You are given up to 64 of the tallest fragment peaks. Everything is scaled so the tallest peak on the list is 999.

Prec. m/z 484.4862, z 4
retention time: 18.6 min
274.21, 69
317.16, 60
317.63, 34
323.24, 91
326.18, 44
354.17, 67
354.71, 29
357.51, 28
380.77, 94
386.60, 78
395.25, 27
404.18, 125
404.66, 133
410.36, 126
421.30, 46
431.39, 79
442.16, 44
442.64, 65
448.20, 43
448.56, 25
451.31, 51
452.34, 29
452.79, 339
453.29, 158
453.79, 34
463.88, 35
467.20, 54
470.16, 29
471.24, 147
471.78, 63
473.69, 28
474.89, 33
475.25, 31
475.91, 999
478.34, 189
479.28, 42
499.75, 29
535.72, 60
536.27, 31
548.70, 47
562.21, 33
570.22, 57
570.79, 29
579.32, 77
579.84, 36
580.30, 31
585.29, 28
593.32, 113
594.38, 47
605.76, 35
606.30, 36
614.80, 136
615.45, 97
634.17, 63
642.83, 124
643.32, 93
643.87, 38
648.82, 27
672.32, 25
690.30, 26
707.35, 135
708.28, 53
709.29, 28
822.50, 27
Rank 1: (+304.21)-HSGPNSADSANDGFVR 99%
Error: -2.4 ppm; Matched intensity: 20%; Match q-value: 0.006; Organism: Homo sapiens; Order not shown by the fragments: H1-S9, V15-R16
Peak identities: 274.21 = y(2)+ +VR; 421.30 = y(3)+ +F; 478.34 = y(4)+ +G; 593.32 = y(5)+ +D; 707.35 = y(6)+ +N; 579.32 = b(9)++; 614.80 = b(10)++ +A; 404.18 = y(3)-NH3+; 479.28 = y(4)+ M+1; 594.38 = y(5)+ M+1; 708.28 = y(6)+ M+1

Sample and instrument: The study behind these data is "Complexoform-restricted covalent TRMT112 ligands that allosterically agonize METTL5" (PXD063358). Sample organism: Homo sapiens. The sample: strain: Ramos; material: cells; extract: streptavidin enrichment of probe-labelled proteins (protein-directed ABPP); method: TMT multiplex, MS3, Orbitrap; multiplexed conditions: DMSO or competitors FWG-1A, FWG-1B, FWG-2A, FWG-2B (50 µM, 3 h) followed by alkyne probes FWG-3A, FWG-3B, FWG-4A, FWG-4B (10 µM, 1 h); fraction: 04. Protein digestion was performed with trypsin. Precursor fragmentation: CID. Fragment tolerance: 0.5 m/z.